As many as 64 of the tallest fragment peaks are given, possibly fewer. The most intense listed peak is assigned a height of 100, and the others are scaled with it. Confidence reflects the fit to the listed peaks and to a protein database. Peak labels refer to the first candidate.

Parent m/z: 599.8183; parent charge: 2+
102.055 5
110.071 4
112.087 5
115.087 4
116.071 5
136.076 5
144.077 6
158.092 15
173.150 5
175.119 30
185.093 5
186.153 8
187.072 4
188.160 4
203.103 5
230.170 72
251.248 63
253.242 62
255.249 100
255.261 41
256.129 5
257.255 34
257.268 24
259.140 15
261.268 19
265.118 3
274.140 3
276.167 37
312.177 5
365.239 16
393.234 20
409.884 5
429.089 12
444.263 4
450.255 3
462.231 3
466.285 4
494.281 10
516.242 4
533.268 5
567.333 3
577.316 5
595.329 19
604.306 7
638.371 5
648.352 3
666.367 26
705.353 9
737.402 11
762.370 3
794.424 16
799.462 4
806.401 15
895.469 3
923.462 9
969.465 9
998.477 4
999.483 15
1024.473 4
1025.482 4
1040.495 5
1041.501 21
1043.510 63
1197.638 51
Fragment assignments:
  102.055 immonium E
  112.087 immonium R-NH3
  136.076 immonium Y
  158.092 y1-NH3
  175.119 y1
  230.170 whole tag
  256.129 int. TTA-H2O
  259.140 y2-NH3
  274.140 int. TTA
  276.167 y2
  365.239 a1
  393.234 b1
  462.231 y4
  466.285 a2
  494.281 b2
  516.242 y5-NH3
  533.268 y5
  567.333 a3
  577.316 b3-H2O
  595.329 b3
  604.306 y6
  638.371 a4
  648.352 b4-H2O
  666.367 b4
  705.353 y7
  737.402 b5
  794.424 b6
  806.401 y8
  895.469 a7
  923.462 b7
Plausible peptides:
- [TMT6plex]-YTTAAGETR | 99%
PTMs: a TMT 6/10/11-plex tag on the N-terminus
Monoisotopic mass: 1197.6193 Da
Mass error: +2.3 ppm
Matched intensity: 39%
Bonds covered: 8 of 8
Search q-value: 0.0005
Taxon: Cyprinodon variegatus

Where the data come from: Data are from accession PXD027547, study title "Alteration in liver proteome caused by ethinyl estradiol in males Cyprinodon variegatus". Species sampled: Cyprinodon variegatus. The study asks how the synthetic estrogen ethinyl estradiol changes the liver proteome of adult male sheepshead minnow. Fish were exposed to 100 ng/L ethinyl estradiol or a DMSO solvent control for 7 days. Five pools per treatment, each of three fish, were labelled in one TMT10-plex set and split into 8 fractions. Conditions of this sample: run type: fraction series; material: liver; sex: male; TMT mix: 5 ethinyl estradiol 100 ng/L pools and 5 solvent control (DMSO) pools; time: 7 days exposure. Proteins were proteolysed with trypsin. Measured on LTQ Orbitrap Elite.